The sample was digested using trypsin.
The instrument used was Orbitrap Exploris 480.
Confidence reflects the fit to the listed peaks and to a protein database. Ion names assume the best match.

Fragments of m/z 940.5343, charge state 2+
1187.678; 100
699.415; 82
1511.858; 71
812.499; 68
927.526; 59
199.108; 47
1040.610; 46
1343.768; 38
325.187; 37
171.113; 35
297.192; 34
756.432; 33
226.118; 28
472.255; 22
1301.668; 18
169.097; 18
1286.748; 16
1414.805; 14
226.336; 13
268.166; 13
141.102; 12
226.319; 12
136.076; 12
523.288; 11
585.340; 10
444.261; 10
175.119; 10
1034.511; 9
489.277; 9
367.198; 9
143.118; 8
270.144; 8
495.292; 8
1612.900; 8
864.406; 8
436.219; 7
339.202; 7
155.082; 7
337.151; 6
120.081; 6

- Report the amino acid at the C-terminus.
  Arginine (R).

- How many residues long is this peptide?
  Its length is 18 residues.

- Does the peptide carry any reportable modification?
  Modifications to report: none.

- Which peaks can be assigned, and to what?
  175.119,y1
489.277,y4
699.415,y6
812.499,y7
927.526,y8
1040.610,y9
1187.678,y10
1286.748,y11
1343.768,y12
1414.805,y13
1511.858,y14
756.432,y14(2+)
1612.900,y15
171.113,b2
268.166,b3
472.255,y4-NH3
585.340,y5-NH3
143.118,a2
141.102,internal AP-CO
169.097,internal AP
199.108,internal PT
226.118,internal PAG
270.144,internal APT
325.187,internal PAGV
367.198,internal APTP
523.288,internal PTPAGV
120.081,F immonium

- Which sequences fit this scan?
  VAPTPAGVFIDIPISNIR
ID confidence: 0.99

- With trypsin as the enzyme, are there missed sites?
  The peptide contains none.